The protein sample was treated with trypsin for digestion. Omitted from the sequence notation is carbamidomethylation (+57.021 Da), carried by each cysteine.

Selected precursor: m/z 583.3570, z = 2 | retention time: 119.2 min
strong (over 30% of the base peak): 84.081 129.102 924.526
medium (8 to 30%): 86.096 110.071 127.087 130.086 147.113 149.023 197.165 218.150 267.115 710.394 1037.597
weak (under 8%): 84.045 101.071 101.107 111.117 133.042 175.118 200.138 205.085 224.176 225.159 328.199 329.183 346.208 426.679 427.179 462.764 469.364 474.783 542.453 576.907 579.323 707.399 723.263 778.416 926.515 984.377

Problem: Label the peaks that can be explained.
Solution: y1 +K (147.11), y2 +A (218.15), y3 +Q (346.21), y6 +NHL (710.39), y8 +TL (924.53), y8^2 (462.76), b8^2 (474.78), y1-H2O (129.10), y1-NH3 (130.09), y2-H2O (200.14), y3-H2O (328.20), y3-NH3 (329.18), y5-NH3 (579.32), b2-H2O (224.18), b2-NH3 (225.16), a1 (101.11), immonium Q-NH3 (84.05), immonium K-NH3 (84.08), immonium L/I (86.10), immonium Q (101.07), immonium H (110.07)

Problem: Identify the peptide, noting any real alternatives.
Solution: KITLNHLQAK, near certain

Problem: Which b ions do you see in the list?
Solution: b8.

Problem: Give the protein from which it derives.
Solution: 3-methyl-2-oxobutanoate hydroxymethyltransferase (panB, O25698, Helicobacter pylori), residues 10 to 19.